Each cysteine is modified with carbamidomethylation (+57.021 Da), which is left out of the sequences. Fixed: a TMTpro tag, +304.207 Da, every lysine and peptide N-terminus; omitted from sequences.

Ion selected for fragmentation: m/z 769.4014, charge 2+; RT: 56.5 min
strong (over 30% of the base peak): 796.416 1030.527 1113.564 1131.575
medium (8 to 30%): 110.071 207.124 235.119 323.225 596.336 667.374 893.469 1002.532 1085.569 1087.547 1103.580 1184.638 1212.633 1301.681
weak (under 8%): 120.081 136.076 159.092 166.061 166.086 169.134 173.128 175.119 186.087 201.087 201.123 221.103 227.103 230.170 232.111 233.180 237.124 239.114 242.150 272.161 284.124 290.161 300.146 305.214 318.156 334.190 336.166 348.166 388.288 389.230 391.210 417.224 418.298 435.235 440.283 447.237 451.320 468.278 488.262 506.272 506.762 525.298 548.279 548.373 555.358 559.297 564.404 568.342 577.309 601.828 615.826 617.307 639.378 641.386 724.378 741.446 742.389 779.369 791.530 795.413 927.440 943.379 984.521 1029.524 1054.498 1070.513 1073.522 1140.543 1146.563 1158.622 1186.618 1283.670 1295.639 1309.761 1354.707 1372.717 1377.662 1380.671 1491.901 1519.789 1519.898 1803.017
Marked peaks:
110.071  H immonium
120.081  F immonium
136.076  Y immonium
166.086  y1+
173.128  TV-CO internal
201.087  AE internal
201.123  TV internal
207.124  PH-CO internal
221.103  HT-H2O internal
227.103  EP internal
235.119  PH internal
237.124  y2+
239.114  HT internal
242.150  VAA internal
272.161  TVA internal
305.214  tag ion
318.156  PHT-H2O internal
336.166  PHT internal
435.235  PHTV internal
440.283  a1+
468.278  b1+
506.272  PHTVA internal
506.762  b7-H2O++
525.298  b2+
568.342  a3+
577.309  PHTVAA internal
596.336  b3+
615.826  b9++
639.378  a4+
667.374  b4+
724.378  y7-H2O+
742.389  y7+
796.416  b5+
893.469  b6+
1002.532  a7+
1030.527  b7+
1103.580  a8+
1113.564  b8-H2O+
1131.575  b8+
1212.633  b9-H2O+
1283.670  b10-H2O+
1301.681  b10+
1354.707  b11-H2O+
1372.717  b11+
Peptide candidates:
#1 YGAAEPHTVAAF (99%)
Elemental formula: C65[13C]7H105N15[15N]2O20 | Calculated mass: 1536.7897 Da | Mass error: -1.0 ppm | Cleavages seen: 11 of 11 | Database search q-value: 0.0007 | Precursor neutral mass: 1536.788 Da | Specificity: one end was not made by the enzyme | Stretches of unproven order: none

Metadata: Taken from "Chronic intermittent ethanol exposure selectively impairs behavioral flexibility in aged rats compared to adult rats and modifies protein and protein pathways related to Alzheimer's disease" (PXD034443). Sample: Rattus norvegicus. Conditions of this sample: material: hippocampus; time: young adult (8 weeks old at start); tmt mix: ethanol gavage and water gavage rats; fraction: 19. Digestion was done with trypsin. Instrument of acquisition: Q Exactive HF.